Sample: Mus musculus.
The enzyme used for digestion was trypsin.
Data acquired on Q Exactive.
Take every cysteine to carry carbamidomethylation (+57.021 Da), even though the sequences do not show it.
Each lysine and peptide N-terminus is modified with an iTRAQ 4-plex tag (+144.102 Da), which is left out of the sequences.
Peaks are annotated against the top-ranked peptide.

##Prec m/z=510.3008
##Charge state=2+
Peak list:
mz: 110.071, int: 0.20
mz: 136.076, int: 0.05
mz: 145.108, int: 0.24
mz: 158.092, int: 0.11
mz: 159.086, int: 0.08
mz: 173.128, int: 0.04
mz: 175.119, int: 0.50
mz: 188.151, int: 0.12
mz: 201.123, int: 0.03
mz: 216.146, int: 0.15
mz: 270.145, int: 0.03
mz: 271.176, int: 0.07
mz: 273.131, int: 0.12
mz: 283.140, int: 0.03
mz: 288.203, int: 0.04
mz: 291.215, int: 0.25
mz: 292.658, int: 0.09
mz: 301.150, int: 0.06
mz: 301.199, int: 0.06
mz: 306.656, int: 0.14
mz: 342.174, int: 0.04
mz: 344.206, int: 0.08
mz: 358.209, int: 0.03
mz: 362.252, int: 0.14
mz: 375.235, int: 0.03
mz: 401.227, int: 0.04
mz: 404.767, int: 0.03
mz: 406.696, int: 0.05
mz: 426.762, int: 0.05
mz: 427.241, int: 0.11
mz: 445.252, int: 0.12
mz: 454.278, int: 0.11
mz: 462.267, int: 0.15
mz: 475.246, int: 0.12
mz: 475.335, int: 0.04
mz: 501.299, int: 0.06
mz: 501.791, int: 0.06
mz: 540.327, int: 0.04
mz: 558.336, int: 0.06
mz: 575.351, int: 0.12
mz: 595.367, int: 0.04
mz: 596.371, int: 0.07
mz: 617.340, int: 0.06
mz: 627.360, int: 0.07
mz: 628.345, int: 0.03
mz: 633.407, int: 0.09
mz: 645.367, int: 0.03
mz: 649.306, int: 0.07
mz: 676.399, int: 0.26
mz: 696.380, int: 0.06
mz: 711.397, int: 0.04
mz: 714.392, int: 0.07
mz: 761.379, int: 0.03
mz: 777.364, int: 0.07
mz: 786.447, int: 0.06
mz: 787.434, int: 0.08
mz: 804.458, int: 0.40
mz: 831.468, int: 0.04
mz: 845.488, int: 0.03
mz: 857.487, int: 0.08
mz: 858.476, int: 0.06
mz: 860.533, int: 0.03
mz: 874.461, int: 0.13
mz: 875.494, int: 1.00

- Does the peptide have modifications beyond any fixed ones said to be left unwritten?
  None.

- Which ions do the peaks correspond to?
  145.108: intact tag
158.092: y1-NH3
173.128: int IS-CO
175.119: y1
188.151: a1
201.123: int IS
216.146: b1
271.176: y2-NH3
288.203: y2
344.206: b2
358.209: y3-NH3
375.235: y3
427.241: b3-H2O
445.252: b3
462.267: y4
501.299: precursor-H2O 2+
501.791: precursor-NH3 2+
540.327: b4-H2O
558.336: b4
575.351: y5
627.360: b5-H2O
628.345: b5-NH3
645.367: b5
676.399: y6
714.392: b6-H2O
786.447: y7-H2O
787.434: y7-NH3
804.458: y7
845.488: b7

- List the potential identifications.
  AQTISSLR
Match probability: 99%

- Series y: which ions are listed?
  y1, y2, y3, y4, y5, y6 and y7.

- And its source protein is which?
  Collagen alpha-5(VI) chain (Col6a5, A6H584), residues 315 to 322.

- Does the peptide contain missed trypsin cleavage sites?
  No missed cleavages.

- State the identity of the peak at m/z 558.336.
  The ion b4 gives the peak at m/z 558.336; it corresponds to the first 4 residues (AQTI), charge 1+.